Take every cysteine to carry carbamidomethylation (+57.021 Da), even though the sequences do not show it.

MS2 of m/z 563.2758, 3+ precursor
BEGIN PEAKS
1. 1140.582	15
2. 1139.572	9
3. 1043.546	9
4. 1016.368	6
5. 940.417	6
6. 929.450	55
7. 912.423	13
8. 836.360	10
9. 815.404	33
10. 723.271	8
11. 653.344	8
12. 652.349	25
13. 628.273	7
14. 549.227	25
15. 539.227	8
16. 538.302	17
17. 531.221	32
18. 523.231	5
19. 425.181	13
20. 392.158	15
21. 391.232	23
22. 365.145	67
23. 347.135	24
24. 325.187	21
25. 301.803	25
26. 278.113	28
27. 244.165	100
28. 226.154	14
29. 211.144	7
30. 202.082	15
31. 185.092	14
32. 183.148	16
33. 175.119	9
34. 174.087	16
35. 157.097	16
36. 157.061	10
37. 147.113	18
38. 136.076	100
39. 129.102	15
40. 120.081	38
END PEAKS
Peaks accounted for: imm F 120.081, y1-H2O 129.102, imm Y 136.076, y1 147.113, int. PS-CO 157.097, a2 174.087, int. PL-CO 183.148, int. PS 185.092, b2 202.082, int. PL 211.144, y2-H2O 226.154, y2 244.165, int. NY 278.113, int. PLN 325.187, b3-H2O 347.135, b3 365.145, y3 391.232, int. NYN 392.158, int. YNF 425.181, b5-H2O 531.221, y4 538.302, int. NYNF 539.227, b5 549.227, b6-H2O 628.273, y5 652.349, y11-H2O(2+) 653.344, y6 815.404, y7-NH3 912.423, y7 929.450, y9 1139.572
Peptide: NSYPSPLNYNFFPK
Reliability: 99%
Error: +0.8 ppm
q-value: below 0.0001
Protein: Methionine aminopeptidase (SMACR_05865, A0A8S8ZI59)
Residues: 162-175
Protein's organism: Sordaria macrospora
Order not shown by the fragments: N1-S2, P4-S5, P6-L7

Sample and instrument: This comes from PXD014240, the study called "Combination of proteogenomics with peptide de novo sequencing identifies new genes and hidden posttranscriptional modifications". The sample under study is from Sordaria macrospora. Sample conditions: strain: R19027 (wild type); genotype: wild type; genome: PRJNA391581; material: mycelium; time: 7 days; medium: BMM liquid medium; method: trypsin digestion, pH 8. The digestion used trypsin.